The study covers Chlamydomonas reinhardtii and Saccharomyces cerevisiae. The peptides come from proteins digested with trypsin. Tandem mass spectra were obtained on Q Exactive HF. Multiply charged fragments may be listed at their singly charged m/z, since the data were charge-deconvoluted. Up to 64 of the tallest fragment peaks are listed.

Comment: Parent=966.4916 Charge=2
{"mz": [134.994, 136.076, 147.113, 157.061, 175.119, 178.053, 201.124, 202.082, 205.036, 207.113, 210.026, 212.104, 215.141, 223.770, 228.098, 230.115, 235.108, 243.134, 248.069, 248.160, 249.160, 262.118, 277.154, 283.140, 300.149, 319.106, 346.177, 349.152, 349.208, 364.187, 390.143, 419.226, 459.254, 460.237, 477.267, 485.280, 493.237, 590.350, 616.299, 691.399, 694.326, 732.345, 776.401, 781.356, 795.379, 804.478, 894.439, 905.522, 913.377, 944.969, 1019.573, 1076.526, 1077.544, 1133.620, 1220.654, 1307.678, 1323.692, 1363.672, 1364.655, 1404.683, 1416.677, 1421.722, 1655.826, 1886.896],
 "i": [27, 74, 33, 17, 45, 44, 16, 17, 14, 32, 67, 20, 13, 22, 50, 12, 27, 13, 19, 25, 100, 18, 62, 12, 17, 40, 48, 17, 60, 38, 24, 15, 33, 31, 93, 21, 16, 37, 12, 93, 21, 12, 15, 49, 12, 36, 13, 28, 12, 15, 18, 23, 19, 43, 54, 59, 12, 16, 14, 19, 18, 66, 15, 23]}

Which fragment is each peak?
{"147.113": "y1", "248.160": "y2", "349.208": "y3", "477.267": "y4", "590.350": "y5", "691.399": "y6", "804.478": "y7", "905.522": "y8", "1019.573": "y9", "1133.620": "y10", "1220.654": "y11", "1307.678": "y12", "1421.722": "y13", "1655.826": "y15", "277.154": "b2", "364.187": "b3", "459.254": "y4-H2O", "460.237": "y4-NH3", "1404.683": "y13-NH3", "346.177": "b3-H2O", "694.326": "b6-H2O", "781.356": "b7-H2O", "249.160": "a2", "202.082": "internal NS", "207.113": "internal SF-CO", "212.104": "internal QT-H2O", "215.141": "internal TL", "230.115": "internal QT", "235.108": "internal SF", "262.118": "internal FN", "349.152": "internal SFN", "136.076": "Imm-Y"}

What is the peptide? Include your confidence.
{"LYSFNSSNNTLTIQTTK": "99%"}